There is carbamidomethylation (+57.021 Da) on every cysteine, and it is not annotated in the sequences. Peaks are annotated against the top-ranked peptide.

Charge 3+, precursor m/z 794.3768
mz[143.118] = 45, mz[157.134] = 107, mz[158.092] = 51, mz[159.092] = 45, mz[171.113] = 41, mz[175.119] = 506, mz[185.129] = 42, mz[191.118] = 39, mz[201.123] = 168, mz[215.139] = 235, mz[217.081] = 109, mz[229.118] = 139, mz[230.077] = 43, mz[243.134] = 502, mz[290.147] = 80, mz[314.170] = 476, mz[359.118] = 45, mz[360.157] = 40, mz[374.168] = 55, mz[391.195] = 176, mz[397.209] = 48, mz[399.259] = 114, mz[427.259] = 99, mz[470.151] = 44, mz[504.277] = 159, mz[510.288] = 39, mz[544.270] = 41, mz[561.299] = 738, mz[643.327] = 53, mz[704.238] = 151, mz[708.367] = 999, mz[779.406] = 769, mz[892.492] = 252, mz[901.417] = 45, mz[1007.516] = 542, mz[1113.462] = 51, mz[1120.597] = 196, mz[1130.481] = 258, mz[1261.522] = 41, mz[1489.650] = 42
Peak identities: {"y1 +R": 175.12, "y2 +D": 290.15, "y3 +T": 391.20, "y4 +L": 504.28, "y5 +G": 561.30, "y6 +F": 708.37, "y7 +A": 779.41, "y8 +L": 892.49, "y9 +D": 1007.52, "y10 +L": 1120.60, "b2 +LE": 243.13, "b3 +A": 314.17, "b4 +I": 427.26, "b6 +TD": 643.33, "b8 +EE": 901.42, "b10 +ND": 1130.48, "b11 +M": 1261.52, "b13 +LD": 1489.65, "y1-NH3": 158.09, "y3-NH3": 374.17, "y5-NH3": 544.27, "b5-H2O": 510.29, "b10-NH3": 1113.46, "a2": 215.14, "a4": 399.26, "int. GL-CO": 143.12, "int. AI-CO": 157.13, "int. GL": 171.11, "int. AI": 185.13, "int. LD-CO": 201.12, "int. TD": 217.08, "int. LD": 229.12, "int. ND": 230.08, "int. END": 359.12, "int. DML": 360.16}
Top hit: LEAITDEENDMLDLAFGLTDR (0.99)
Elemental formula: C101H161N25O39S; Share of listed intensity explained: 96%; Backbone bonds with an ion: 16 of 20; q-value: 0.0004; Neutral mass: 2380.109 Da

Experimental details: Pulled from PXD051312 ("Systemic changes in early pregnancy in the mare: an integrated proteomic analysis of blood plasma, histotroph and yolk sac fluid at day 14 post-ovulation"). The sample originates from Equus caballus. The study examines systemic proteome changes in early equine pregnancy by comparing blood plasma from pregnant and non-pregnant Thoroughbred mares at day 14 after ovulation. Plasma results were aligned with proteomes of uterine fluid (histotroph) and conceptus yolk sac fluid from 14-day pregnant mares. Protein digestion was performed with trypsin. Fragmentation was done with HCD.